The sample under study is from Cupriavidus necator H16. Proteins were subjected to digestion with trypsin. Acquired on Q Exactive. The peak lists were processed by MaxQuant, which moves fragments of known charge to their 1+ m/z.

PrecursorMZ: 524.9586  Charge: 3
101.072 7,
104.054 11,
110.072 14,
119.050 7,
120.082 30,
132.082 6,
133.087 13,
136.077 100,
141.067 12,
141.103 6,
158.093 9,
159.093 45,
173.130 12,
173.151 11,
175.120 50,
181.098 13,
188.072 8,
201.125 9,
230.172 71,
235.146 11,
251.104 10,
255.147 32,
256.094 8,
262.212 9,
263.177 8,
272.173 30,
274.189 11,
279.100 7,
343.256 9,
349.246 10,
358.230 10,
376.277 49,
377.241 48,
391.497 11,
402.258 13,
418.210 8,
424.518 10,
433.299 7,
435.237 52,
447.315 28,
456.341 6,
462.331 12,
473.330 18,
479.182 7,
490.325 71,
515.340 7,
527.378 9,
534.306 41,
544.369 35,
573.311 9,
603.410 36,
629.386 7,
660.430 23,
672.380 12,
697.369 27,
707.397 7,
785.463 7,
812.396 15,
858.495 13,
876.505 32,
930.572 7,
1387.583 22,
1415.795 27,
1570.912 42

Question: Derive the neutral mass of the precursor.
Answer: 1571.854 Da, obtained as 3 × (m/z − 1.00728).

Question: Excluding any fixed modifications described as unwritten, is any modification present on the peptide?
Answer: Yes (a TMT 6/10/11-plex tag on the N-terminus).

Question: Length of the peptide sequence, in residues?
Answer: 11 residues long.

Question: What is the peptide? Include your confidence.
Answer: [TMT6plex]-FLLGTDYVYPR (firm)

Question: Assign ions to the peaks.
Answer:
  120.082 imm(F)
  136.077 imm(Y)
  158.093 y1-NH3
  175.120 y1
  230.172 tag ion
  251.104 internal-DY-CO
  255.147 y2-NH3
  272.173 y2
  279.100 internal-DY
  349.246 a1
  377.241 b1
  418.210 y3-NH3
  435.237 y3
  462.331 a2
  490.325 b2
  534.306 y4
  603.410 b3
  660.430 b4
  697.369 y5
  812.396 y6
  858.495 b6-H2O
  876.505 b6